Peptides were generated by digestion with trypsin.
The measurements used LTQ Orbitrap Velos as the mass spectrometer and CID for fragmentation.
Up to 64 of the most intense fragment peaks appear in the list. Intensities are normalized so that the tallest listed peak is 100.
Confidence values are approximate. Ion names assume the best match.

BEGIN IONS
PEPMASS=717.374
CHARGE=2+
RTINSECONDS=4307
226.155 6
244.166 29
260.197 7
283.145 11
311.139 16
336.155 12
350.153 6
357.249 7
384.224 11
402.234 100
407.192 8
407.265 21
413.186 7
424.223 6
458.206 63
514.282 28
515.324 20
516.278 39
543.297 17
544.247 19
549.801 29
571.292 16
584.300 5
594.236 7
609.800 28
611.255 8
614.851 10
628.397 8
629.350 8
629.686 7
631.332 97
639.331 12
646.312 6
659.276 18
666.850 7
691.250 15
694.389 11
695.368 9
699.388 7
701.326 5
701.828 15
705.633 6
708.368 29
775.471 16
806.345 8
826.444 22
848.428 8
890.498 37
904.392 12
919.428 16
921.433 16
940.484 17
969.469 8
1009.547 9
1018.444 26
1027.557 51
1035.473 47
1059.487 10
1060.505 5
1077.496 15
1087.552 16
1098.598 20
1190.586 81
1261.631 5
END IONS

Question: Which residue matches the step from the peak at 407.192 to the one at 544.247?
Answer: The gap equals 137.055 and corresponds to histidine (H), which has a residue mass of 137.059.

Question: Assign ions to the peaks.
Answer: 244.166 = y2+ +PK; 357.249 = y3+ +L; 515.324 = y5+ +SA; 628.397 = y6+ +I; 775.471 = y7+ +F; 890.498 = y8+ +D; 1027.557 = y9+ +H; 514.282 = y9++; 1098.598 = y10+ +A; 549.801 = y10++; 631.332 = y11++ +Y; 666.850 = y12++ +A; 336.155 = b3+ +TAY; 407.192 = b4+ +A; 544.247 = b5+ +H; 659.276 = b6+ +D; 806.345 = b7+ +F; 919.428 = b8+ +I; 1077.496 = b10+ +SA; 1190.586 = b11+ +L; 226.155 = y2-H2O+; 1009.547 = y9-H2O+; 1059.487 = b10-H2O+; 708.368 = prec-H2O++

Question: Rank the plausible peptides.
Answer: TAYAHDFISALPK
Posterior probability: 99%

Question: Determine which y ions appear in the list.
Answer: y2, y3, y5, y6, y7, y8, y9, y10, y11 and y12.

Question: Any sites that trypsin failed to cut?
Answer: It has none.